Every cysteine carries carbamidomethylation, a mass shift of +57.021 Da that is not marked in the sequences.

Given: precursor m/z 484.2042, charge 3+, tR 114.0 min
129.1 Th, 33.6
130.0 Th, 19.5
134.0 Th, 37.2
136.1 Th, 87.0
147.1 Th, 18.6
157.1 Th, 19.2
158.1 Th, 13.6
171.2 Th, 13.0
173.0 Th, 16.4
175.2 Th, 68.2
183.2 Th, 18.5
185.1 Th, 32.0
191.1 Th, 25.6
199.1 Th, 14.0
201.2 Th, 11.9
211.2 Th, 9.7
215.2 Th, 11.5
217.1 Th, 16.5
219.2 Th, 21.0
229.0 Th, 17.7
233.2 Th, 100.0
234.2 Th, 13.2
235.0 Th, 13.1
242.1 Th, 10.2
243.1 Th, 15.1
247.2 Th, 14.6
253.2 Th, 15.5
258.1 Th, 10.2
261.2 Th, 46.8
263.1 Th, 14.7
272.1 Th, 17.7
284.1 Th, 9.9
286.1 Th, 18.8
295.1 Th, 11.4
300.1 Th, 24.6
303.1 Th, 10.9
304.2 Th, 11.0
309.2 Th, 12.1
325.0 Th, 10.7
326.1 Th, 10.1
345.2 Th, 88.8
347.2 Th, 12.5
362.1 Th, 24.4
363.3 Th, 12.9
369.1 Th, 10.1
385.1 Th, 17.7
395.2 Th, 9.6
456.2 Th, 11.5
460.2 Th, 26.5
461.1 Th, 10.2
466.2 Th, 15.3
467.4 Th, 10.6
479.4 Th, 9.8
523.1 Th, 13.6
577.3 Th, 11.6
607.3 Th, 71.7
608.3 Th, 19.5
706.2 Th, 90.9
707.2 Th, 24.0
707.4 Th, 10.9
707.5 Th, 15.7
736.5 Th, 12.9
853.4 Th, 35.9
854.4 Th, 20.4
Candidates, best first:
* ESQFYGSMDGAMK [strong, 90%]
Modifications: none
Precursor mass error: +0.2 ppm
Matched intensity: 26%
Bonds covered: 5 of 12
Protein match: EscV (escV, A0A9Q7EAU5)
Residues: 181-193
Species: Escherichia coli
Ions assigned: 129.1 [y1-H2O]; 136.1 [imm. Y]; 147.1 [y1]; 175.2 [y3++]; 199.1 [b2-H2O]; 217.1 [b2]; 261.2 [y5++ or y2-NH3]; 345.2 [b3]; 523.1 [b9++]

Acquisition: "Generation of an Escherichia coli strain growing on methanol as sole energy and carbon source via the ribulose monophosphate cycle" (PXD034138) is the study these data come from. Taxon: Escherichia coli. The sample was digested using trypsin. Measured on Orbitrap Fusion Lumos. Fragments were measured at unit resolution, so match them within 0.5 m/z.